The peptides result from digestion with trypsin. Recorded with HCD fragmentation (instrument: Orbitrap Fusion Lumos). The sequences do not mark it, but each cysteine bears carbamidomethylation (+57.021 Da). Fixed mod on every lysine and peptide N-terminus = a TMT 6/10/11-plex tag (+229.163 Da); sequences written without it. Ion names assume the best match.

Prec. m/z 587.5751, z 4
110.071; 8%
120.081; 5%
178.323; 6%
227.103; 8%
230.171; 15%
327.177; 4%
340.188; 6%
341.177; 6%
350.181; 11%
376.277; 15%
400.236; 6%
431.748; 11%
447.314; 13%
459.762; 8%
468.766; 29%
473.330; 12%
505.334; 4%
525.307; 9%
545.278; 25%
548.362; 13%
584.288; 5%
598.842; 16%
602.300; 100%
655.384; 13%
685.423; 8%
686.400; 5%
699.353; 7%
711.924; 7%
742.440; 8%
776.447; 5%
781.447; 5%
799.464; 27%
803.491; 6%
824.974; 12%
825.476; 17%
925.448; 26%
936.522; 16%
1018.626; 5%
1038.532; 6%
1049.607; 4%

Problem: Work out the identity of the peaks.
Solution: 376.277 (y1 +K) | 447.314 (y2 +A) | 548.362 (y3 +T) | 685.423 (y4 +H) | 742.440 (y5 +G) | 799.464 (y6 +G) | 400.236 (y6++) | 936.522 (y7 +H) | 468.766 (y7++) | 1049.607 (y8 +I) | 525.307 (y8++) | 598.842 (y9++ +F) | 655.384 (y10++ +L) | 711.924 (y11++ +L) | 776.447 (y12++ +E) | 824.974 (y13++ +P) | 545.278 (b3 +AED) | 602.300 (b4 +G) | 699.353 (b5 +P) | 925.448 (b7 +PE) | 1038.532 (b8 +L) | 781.447 (y6-H2O) | 459.762 (y7-H2O++) | 584.288 (b4-H2O) | 227.103 (internal-PE) | 340.188 (internal-PEL) | 110.071 (immonium H) | 120.081 (immonium F) | 230.171 (cleaved tag) | 825.476 (y13++ M+1)

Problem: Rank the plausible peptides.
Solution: AEDGPPELLFIHGGHTAK (0.99)

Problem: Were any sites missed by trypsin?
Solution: None present.